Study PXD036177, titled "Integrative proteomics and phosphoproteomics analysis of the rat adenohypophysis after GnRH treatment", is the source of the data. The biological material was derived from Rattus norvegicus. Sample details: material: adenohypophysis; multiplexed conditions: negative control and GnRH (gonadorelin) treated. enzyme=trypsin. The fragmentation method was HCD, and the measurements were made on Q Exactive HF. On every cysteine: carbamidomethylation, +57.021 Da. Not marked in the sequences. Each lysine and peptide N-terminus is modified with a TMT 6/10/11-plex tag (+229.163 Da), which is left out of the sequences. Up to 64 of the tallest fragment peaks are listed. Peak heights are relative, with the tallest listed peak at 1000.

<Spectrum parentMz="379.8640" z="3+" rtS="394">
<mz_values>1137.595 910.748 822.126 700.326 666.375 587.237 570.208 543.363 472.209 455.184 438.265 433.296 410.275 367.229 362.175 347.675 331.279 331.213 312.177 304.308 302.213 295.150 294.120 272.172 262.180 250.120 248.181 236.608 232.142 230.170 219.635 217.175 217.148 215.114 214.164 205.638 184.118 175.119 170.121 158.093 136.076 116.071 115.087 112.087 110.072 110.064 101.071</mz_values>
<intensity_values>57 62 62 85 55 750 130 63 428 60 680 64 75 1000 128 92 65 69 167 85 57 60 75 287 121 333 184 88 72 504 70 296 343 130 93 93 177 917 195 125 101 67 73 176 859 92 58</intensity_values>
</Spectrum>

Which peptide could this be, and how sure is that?
HALN[Deamidated]CHR (prob. 99%)

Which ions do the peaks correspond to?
{"175.12": "y1 +R", "312.18": "y2 +H", "472.21": "y3 +C", "236.61": "y3²⁺", "587.24": "y4 +N[Deamidated]", "294.12": "y4²⁺", "700.33": "y5 +L", "367.23": "b1 +H", "184.12": "b1²⁺", "438.27": "b2 +A", "219.64": "b2²⁺", "666.38": "b4 +LN[Deamidated]", "158.09": "y1-NH3", "295.15": "y2-NH3", "455.18": "y3-NH3", "570.21": "y4-NH3", "410.28": "a2", "110.07": "immonium H", "112.09": "immonium R-NH3", "230.17": "cleaved tag"}

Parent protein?
PBX homeobox 2 (Pbx2, A0ABZ3NN70), residues 261 to 267 (not unique: other genes encoding it, 5).